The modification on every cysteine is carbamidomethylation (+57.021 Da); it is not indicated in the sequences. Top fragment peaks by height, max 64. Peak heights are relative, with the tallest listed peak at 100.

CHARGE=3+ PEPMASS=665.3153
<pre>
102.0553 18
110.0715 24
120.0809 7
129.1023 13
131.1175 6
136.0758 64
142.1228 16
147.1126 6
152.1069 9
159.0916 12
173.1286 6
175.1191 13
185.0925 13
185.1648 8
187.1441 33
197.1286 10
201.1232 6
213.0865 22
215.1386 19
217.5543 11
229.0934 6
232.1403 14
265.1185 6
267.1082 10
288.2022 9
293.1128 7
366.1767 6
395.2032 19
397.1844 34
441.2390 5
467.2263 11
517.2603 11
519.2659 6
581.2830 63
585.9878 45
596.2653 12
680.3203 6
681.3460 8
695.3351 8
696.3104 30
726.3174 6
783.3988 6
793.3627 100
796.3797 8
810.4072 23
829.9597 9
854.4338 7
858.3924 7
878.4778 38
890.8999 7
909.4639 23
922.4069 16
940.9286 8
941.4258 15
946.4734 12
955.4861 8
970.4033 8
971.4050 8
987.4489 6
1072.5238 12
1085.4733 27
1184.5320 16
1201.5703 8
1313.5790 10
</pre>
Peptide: LTESLHEVYEPDWYGR (0.99)
Molecular formula: C91H128N22O29
Monoisotopic mass: 1992.9218 Da
Mass error: +1.2 ppm
Bond coverage: 12 of 15
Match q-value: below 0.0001
Residues whose order the peaks leave open: E3-H6
Ion assignments:
<pre>
102.0553 18 immonium E
110.0715 24 immonium H
120.0809 7 none
129.1023 13 none
131.1175 6 none
136.0758 64 immonium Y
142.1228 16 none
147.1126 6 none
152.1069 9 none
159.0916 12 immonium W
173.1286 6 internal SL-CO
175.1191 13 y(1)
185.0925 13 internal PD-CO
185.1648 8 none
187.1441 33 a(2)
197.1286 10 b(2)-H2O
201.1232 6 internal SL
213.0865 22 internal PD
215.1386 19 b(2)
217.5543 11 none
229.0934 6 none
232.1403 14 y(2)
265.1185 6 internal YE-CO
267.1082 10 internal HE
288.2022 9 none
293.1128 7 internal YE
366.1767 6 internal HEV
395.2032 19 y(3)
397.1844 34 y(6)++
441.2390 5 none
467.2263 11 internal ESLH
517.2603 11 none
519.2659 6 none
581.2830 63 y(4)
585.9878 45 none
596.2653 12 none
680.3203 6 none
681.3460 8 none
695.3351 8 none
696.3104 30 y(5)
726.3174 6 none
783.3988 6 none
793.3627 100 y(6)
796.3797 8 none
810.4072 23 b(7)
829.9597 9 none
854.4338 7 none
858.3924 7 none
878.4778 38 none
890.8999 7 none
909.4639 23 b(8)
922.4069 16 y(7)
940.9286 8 y(15)++
941.4258 15 y(15)++ 13C
946.4734 12 none
955.4861 8 none
970.4033 8 none
971.4050 8 none
987.4489 6 none
1072.5238 12 b(9)
1085.4733 27 y(8)
1184.5320 16 y(9)
1201.5703 8 b(10)
1313.5790 10 y(10)
</pre>

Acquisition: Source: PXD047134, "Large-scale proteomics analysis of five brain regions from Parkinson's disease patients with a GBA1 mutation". The origin of the sample is Homo sapiens. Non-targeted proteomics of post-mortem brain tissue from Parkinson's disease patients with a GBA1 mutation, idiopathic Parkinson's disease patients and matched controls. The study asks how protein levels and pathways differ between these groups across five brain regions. Conditions of this sample: material: brain tissue; clinical group: control. Protease used: trypsin. Note that the data were acquired on Q Exactive HF with HCD fragmentation.